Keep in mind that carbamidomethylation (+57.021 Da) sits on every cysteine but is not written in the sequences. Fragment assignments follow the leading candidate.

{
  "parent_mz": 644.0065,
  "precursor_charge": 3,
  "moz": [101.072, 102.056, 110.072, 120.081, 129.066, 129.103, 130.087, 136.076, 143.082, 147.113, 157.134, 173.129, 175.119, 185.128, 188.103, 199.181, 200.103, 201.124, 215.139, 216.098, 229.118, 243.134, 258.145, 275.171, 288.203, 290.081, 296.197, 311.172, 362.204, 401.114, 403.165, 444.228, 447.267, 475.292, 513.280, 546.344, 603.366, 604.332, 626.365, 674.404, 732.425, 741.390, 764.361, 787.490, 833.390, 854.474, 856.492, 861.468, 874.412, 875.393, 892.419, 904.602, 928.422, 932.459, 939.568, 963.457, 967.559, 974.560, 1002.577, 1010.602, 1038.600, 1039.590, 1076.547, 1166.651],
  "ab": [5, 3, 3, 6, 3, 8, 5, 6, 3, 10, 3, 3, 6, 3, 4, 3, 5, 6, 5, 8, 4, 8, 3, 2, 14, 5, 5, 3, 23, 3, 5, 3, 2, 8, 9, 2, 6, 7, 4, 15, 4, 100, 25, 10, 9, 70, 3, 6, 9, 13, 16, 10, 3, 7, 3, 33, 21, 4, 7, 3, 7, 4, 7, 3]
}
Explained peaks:
mz,ion
147.11,y1+ +K
275.17,y2+ +Q
362.20,y3+ +S
475.29,y4+ +I
604.33,y5+ +E
764.36,y6+ +C
892.42,y7+ +Q
963.46,y8+ +A
1076.55,y9+ +L
513.28,b4+
626.37,b5+ +L
741.39,b6+ +D
854.47,b7+ +I
967.56,b8+ +L
1038.60,b9+ +A
1166.65,b10+ +Q
129.10,y1-H2O+
130.09,y1-NH3+
258.15,y2-NH3+
874.41,y7-H2O+
875.39,y7-NH3+
939.57,a8+
1010.60,a9+
157.13,internal-LA-CO
173.13,internal-IS-CO
185.13,internal-LA
188.10,internal-SQ-CO
200.10,internal-AQ
201.12,internal-IS
215.14,internal-IE-CO
216.10,internal-SQ
229.12,internal-LD
243.13,internal-IE
290.08,internal-CE
403.17,internal-CEI
101.07,imm. Q
102.06,imm. E
Top candidate: RNIELDILAQCEISQK 0.99
Theoretical neutral mass: 1928.9990 Da
Bond coverage: 12 of 15
Protein: Cilia- and flagella-associated protein 36 (Tb10.70.1130, Q38B23)
Taxon: Trypanosoma brucei
Neutral mass: 1928.998 Da
Order taken from the database: R1-E4

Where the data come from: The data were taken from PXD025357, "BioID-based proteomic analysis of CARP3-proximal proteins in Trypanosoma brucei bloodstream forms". Material from Trypanosoma brucei was analysed. Conditions of this sample: material: cells; time: bloodstream form. Enzymatic digestion was performed using trypsin. Mass spectrometer used: Q Exactive. Fragment peaks have been charge-reduced to 1+ wherever their charge could be determined.